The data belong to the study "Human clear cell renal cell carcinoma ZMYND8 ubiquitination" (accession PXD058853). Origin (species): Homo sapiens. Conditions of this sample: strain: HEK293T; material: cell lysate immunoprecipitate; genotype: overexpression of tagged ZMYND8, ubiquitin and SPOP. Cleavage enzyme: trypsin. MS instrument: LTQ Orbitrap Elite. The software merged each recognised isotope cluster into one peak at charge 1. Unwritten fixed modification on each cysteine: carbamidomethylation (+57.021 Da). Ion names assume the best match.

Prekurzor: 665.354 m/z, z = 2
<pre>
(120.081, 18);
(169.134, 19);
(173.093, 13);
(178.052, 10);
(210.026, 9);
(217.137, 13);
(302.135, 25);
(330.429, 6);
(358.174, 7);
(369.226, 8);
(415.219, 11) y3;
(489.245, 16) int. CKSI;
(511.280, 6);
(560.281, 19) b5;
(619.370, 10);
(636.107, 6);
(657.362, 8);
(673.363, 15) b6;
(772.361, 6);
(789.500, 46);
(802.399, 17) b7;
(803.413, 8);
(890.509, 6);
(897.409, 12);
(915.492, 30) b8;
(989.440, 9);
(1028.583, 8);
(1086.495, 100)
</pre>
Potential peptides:
* ACKSILEIMHK | low, 40%
* anything else | low, 60%
Observed mass: 1328.693 Da